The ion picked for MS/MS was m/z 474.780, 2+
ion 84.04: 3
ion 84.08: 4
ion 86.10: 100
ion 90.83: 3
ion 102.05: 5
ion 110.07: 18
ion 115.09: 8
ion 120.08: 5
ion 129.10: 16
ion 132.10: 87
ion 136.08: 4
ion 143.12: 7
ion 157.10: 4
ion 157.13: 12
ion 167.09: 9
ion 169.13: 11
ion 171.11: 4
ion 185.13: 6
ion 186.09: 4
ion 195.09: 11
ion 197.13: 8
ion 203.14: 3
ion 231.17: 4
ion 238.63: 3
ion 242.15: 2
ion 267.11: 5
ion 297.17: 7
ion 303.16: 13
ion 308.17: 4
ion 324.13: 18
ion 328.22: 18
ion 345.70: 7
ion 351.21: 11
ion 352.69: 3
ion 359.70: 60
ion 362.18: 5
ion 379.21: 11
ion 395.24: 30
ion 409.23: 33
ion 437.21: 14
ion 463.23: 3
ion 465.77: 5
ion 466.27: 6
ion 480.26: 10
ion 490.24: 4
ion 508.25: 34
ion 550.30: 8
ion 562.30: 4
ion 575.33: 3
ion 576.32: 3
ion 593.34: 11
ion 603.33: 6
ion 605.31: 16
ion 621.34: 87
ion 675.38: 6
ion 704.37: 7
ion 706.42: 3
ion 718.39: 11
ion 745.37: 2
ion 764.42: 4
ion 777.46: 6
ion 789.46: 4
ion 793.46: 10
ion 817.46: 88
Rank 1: ALGHELPVL 99%
Molecular formula: C44H73N11O12
Theoretical neutral mass: 947.5440 Da
Share of listed intensity explained: 79%
Backbone bonds with an ion: 7 of 8
Taxon: Homo sapiens
Precursor neutral mass: 947.545 Da
Order taken from the database: A1-L2
Labelled peaks: y1 at 132.10, y2 at 231.17, y3 at 328.22, y7 at 764.42, b2 at 185.13, b3 at 242.15, b4 at 379.21, b5 at 508.25, b6 at 621.34, b7 at 718.39, b7 2+ at 359.70, b8 at 817.46, b8 2+ at 409.23, b5-H2O at 490.24, b6-H2O at 603.33, a2 at 157.13, a4 at 351.21, a5 at 480.26, a6 at 593.34, a8 at 789.46, precursor-H2O 2+ at 465.77, internal LG-CO at 143.12, internal GH-CO at 167.09, internal PV-CO at 169.13, internal LG at 171.11, internal GH at 195.09, internal PV at 197.13, internal HE at 267.11, internal LGH at 308.17, internal GHE at 324.13, internal LGHE at 437.21, immonium E-H2O at 84.04, immonium L/I at 86.10, immonium E at 102.05, immonium H at 110.07, precursor-H2O 2+ isotope at 466.27

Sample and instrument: The sample analysed here came from Homo sapiens. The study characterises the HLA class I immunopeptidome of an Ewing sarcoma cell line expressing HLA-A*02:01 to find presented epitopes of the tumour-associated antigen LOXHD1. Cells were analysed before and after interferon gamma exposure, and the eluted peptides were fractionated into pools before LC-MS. Recorded for this sample: run type: fraction series; strain: SK-N-MC expressing HLA-A*02:01; material: cells; health: Ewing sarcoma; treatment: interferon gamma; dose: 100 IU/mL; time: 24 h; extract: HLA class I peptides (bb7.2 immunoprecipitation); fraction: 4. The workflow contained no protease digestion step. MS/MS on Orbitrap Fusion, fragmentation by HCD.